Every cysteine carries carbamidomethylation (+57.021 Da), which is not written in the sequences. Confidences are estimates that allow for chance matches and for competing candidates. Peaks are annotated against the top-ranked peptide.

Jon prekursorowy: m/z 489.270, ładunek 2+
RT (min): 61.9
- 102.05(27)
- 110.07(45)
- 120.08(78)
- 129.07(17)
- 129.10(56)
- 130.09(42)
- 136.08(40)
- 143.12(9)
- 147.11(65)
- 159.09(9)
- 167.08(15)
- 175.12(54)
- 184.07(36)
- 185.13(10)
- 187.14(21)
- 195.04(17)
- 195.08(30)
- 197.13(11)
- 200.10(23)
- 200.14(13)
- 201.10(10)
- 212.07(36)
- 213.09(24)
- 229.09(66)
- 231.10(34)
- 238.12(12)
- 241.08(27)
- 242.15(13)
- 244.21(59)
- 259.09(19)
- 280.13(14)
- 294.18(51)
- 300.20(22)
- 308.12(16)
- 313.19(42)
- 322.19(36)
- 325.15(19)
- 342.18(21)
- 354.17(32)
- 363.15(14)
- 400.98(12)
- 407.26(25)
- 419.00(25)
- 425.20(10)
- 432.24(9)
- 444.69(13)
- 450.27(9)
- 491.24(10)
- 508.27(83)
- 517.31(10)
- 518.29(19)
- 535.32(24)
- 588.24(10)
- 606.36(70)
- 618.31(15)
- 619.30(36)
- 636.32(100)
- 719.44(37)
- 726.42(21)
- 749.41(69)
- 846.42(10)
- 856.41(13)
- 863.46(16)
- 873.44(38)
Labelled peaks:
y1 +K 147.11
y2 +F 294.18
y3 +I 407.26
y4 +Q 535.32
y5 +A 606.36
y6 +L 719.44
b2 +EE 259.09
y1-H2O 129.10
y1-NH3 130.09
y4-H2O 517.31
y4-NH3 518.29
b2-H2O 241.08
b3-H2O 354.17
b4-H2O 425.20
a1 102.05
a2 231.10
int. LAQ 313.19
imm F 120.08
Likeliest peptide: EELAQIFK
Match probability: 0.99
Other candidates: none
Modifications: none; Backbone bonds with an ion: 6 of 7; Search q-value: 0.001; Protein match: Rap/Ran GTPase activating protein, putative (EHI_139960, C4M954); Residues: 45-52; Order not shown by the fragments: none
Probably co-isolated: NNLQWFR (2+), giving y1 175.12, b2 229.09, y2 322.19, b3 342.18, y3 508.27, y4 636.32, y5 749.41

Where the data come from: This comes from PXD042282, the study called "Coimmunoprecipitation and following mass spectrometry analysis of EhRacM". The sample analysed here came from Entamoeba histolytica HM-1:IMSS. Sample details: strain: HM-1:IMSS; material: trophozoites; genotype: empty vector (pEhEx-HA mock); treatment: DSP crosslinking; medium: BIS medium; extract: anti-HA co-immunoprecipitation eluate. Proteolytic enzyme: trypsin. Which instrument? Orbitrap Fusion Lumos.